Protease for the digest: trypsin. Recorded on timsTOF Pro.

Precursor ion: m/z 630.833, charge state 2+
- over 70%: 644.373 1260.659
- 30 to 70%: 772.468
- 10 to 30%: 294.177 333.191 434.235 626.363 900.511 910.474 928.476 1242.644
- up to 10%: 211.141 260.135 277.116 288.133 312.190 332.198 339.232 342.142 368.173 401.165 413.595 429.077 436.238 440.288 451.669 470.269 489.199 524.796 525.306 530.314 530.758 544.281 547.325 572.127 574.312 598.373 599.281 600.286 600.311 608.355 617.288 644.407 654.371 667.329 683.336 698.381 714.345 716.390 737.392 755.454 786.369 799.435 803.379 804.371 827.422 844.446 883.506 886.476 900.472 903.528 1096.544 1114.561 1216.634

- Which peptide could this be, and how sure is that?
  [-17.0265]-QTFEKPLTWK
Estimated confidence: near certain

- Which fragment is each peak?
  333.191 is y_2; 434.235 is y_3; 547.325 is y_4; 644.373 is y_5; 772.468 is y_6; 524.796 is y_8^2+; 489.199 is b_4; 617.288 is b_5; 714.345 is b_6; 827.422 is b_7; 928.476 is b_8; 1114.561 is b_9; 626.363 is y_5-18; 755.454 is y_6-17; 883.506 is y_7-18; 342.142 is b_3-18; 599.281 is b_5-18; 910.474 is b_8-18; 1096.544 is b_9-18; 799.435 is a_7; 1260.659 is prec; 277.116 is internal-FE; 288.133 is internal-TW; 312.190 is internal-PLT; 440.288 is internal-KPLT

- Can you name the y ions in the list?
  y2, y3, y4, y5, y6 and y8.

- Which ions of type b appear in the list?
  b4, b5, b6, b7, b8 and b9.